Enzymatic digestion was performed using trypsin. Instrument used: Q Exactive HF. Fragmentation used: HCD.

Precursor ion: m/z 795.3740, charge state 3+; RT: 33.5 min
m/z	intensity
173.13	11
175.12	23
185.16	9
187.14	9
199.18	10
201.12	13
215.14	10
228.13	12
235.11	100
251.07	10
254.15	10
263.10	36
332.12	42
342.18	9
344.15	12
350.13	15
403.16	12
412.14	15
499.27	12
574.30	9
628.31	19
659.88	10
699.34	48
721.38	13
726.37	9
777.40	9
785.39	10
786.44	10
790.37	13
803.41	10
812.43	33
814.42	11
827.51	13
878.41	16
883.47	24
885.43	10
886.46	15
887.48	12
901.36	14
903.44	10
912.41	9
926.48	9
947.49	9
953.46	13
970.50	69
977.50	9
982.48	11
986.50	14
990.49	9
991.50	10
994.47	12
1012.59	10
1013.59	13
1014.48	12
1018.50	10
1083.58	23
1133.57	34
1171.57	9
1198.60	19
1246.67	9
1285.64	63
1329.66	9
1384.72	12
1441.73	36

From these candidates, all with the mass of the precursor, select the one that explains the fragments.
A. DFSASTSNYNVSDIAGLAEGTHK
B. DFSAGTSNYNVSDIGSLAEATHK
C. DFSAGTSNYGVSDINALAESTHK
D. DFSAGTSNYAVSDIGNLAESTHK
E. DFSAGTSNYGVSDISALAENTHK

Best fit: E
Matched b and y ions per candidate: 6 for A, 6 for B, 11 for C, 6 for D and 16 for E.

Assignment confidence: confident
Ion assignments: 173.13 -> internal-IS-CO, 201.12 -> internal-IS, 235.11 -> a(2), 263.10 -> b(2), 332.12 -> b(3)-H2O, 350.13 -> b(3), 403.16 -> b(4)-H2O, 499.27 -> y(4), 628.31 -> y(5), 699.34 -> y(6), 721.38 -> y(14)^2, 812.43 -> y(7), 883.47 -> y(8), 903.44 -> y(17)^2, 953.46 -> y(9)-NH3, 970.50 -> y(9), 982.48 -> y(19)^2, 1083.58 -> y(10), 1198.60 -> y(11), 1285.64 -> y(12), 1384.72 -> y(13), 1441.73 -> y(14)